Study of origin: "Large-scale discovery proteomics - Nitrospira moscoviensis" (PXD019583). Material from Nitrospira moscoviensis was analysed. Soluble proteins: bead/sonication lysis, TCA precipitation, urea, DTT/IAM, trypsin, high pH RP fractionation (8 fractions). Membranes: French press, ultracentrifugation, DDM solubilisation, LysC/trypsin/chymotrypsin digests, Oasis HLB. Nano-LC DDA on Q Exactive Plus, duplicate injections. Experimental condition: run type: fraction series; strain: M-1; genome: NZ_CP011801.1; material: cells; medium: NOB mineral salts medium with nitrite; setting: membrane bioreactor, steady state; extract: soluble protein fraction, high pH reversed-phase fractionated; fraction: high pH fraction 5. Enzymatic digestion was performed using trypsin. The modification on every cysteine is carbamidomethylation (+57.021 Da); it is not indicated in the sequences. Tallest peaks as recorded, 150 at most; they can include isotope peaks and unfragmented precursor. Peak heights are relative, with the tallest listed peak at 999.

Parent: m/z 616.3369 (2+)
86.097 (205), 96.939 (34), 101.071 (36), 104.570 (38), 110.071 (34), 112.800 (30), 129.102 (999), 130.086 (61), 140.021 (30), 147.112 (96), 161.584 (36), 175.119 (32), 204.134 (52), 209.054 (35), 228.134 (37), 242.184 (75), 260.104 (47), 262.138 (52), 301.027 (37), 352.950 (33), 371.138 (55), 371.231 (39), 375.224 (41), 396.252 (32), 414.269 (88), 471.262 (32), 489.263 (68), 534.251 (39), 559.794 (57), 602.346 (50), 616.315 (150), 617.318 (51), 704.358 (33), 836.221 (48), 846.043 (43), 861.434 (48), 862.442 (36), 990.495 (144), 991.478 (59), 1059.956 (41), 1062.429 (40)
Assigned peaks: 86.097 imm L/I, 101.071 imm Q, 129.102 y1-H2O, 130.086 y1-NH3, 147.112 y1, 242.184 b2, 262.138 y2, 371.231 b3, 375.224 y3, 471.262 y4-H2O, 489.263 y4, 559.794 y9²⁺, 602.346 y5, 861.434 y7, 862.442 y7+i, 990.495 y8
Plausible peptides:
1. LKEMQLNLDK (99%)
Calculated mass: 1230.6642 Da | Explained intensity: 64% | Bond coverage: 8 of 9 | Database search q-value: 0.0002 | Measured neutral mass: 1230.659 Da | Residues whose order the peaks leave open: M4-Q5